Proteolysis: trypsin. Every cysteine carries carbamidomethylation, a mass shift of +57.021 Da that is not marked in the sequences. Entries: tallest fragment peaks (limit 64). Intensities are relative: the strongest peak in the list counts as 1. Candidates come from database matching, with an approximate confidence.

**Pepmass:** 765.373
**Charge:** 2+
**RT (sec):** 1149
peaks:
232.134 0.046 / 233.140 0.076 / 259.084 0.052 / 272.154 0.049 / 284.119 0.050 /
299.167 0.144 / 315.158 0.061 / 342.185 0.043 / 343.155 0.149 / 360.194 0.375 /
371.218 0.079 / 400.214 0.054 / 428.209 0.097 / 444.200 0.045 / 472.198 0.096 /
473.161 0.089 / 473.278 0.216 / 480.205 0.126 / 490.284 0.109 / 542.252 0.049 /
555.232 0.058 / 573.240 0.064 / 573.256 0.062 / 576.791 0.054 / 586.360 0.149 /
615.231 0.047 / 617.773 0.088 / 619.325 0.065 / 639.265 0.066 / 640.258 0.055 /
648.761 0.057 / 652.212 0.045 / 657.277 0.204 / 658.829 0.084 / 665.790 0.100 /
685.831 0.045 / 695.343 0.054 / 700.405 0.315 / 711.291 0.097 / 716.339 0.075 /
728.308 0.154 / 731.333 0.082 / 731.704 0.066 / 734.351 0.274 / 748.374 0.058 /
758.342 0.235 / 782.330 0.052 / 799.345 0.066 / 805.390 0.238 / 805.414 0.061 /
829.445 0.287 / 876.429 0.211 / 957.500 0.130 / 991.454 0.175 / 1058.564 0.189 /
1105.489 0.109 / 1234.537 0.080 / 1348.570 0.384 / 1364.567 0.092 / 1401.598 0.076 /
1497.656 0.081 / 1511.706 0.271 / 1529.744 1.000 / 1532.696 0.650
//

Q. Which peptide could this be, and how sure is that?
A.
1. AAAEETQENLIQGR (99%)

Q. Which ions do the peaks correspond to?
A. y2 = 232.134 | int IQG = 299.167 | y3-H2O = 342.185 | b4 = 343.155 | y3 = 360.194 | b5 = 472.198 | y4 = 473.278 | b6-H2O = 555.232 | b6 = 573.256 | y5 = 586.360 | y11++ = 658.829 | y12-NH3++ = 685.831 | y6 = 700.405 | y7 = 829.445 | y8 = 957.500 | y9 = 1058.564 | parent = 1529.744